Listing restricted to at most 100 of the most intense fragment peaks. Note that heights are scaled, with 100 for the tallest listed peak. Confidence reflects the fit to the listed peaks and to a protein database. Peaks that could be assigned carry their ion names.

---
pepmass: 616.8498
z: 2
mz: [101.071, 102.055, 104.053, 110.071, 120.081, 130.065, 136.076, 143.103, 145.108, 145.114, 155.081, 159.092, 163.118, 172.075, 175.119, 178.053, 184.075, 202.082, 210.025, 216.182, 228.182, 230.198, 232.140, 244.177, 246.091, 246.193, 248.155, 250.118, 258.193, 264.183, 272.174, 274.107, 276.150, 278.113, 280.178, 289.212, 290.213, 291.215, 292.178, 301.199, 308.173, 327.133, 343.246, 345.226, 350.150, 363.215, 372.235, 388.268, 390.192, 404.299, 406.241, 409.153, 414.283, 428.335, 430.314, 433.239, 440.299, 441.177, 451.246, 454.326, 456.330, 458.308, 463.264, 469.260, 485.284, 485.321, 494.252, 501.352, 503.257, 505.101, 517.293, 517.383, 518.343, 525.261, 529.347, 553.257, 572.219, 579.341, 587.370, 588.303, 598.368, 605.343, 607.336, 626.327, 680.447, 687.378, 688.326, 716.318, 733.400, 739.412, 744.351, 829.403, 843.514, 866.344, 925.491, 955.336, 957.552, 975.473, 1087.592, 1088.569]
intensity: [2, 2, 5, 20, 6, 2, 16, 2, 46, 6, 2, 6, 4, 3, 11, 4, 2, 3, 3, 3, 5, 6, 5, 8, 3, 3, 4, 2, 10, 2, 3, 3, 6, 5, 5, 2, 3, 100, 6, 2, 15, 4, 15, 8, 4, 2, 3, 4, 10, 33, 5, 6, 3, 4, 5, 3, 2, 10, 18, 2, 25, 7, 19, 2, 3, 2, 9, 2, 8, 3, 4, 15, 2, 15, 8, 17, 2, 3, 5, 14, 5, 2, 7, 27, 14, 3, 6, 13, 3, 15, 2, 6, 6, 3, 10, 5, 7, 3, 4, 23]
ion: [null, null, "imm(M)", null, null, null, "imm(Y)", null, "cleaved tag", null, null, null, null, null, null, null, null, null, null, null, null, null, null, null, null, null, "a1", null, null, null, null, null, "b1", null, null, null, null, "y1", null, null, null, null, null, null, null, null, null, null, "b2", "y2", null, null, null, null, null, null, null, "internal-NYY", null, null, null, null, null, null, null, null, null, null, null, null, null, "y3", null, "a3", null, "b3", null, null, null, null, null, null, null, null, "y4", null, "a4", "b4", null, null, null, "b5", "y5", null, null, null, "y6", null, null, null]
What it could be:
#1 (itraq4)-MNYYLIK(itraq4) 0.99
PTMs: an iTRAQ 4-plex tag on the N-terminus and an iTRAQ 4-plex tag on K7
Theoretical neutral mass: 1231.6879 Da
Share of listed intensity explained: 40%
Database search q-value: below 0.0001
Precursor neutral mass: 1231.685 Da

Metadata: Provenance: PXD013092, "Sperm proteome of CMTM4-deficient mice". The sample analysed here came from Mus musculus. Proteins were cut into peptides with trypsin. MS used: Q Exactive.